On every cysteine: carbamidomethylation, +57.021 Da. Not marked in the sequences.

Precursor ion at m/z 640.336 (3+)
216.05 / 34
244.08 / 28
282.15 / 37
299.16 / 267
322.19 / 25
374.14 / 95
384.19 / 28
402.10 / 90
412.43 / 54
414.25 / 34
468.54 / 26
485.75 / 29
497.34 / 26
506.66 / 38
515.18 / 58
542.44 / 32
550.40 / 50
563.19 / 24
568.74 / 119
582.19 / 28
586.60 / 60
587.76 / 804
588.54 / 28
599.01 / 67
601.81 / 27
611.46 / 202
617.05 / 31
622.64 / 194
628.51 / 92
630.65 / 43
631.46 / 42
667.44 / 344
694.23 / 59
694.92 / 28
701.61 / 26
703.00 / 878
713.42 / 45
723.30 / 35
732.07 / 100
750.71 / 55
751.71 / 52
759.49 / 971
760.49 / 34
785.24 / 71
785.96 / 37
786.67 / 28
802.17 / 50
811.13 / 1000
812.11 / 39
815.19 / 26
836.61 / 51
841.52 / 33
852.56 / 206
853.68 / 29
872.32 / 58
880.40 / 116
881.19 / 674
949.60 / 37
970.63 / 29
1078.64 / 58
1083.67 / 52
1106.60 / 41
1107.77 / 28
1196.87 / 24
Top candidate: SAGWIAHILEQYK(+8)DNR(+10)
Reliability: 0.99
Molecular formula: C73[13C]12H129N19[15N]6O25
Monoisotopic mass: 1917.9816 Da
Intensity explained: 79%
Bond coverage: 14 of 15
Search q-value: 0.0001
From protein: Citrate synthase (citZ, A0A0H3K8Z0)
Protein positions: 335-350
Precursor neutral mass: 1917.986 Da
Residues whose order the peaks leave open: N15-R16
Fragment annotation: [(216.05, "b3+"), (282.15, "y2-NH3+"), (299.16, "y2+"), (374.14, "a4+"), (384.19, "b4-H2O+"), (402.10, "b4+"), (414.25, "y3+"), (515.18, "b5+"), (542.44, "y8++"), (550.40, "y4+"), (568.74, "y13+++"), (587.76, "y14+++"), (599.01, "y9++"), (611.46, "y15+++"), (667.44, "y10++"), (703.00, "y11++"), (713.42, "y5+"), (723.30, "b7+"), (759.49, "y12++"), (811.13, "b14++"), (836.61, "b8+"), (841.52, "y6+"), (852.56, "y13++"), (881.19, "y14++"), (949.60, "b9+"), (970.63, "y7+"), (1078.64, "b10+"), (1083.67, "y8+")]

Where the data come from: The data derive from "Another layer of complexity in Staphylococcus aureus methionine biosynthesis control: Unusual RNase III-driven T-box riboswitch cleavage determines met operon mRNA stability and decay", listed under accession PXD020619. Sample: Staphylococcus aureus subsp. aureus str. Newman. Proteins were digested with trypsin. Dissociation method: CID. Fragments were measured at unit resolution, so match them within 0.5 m/z.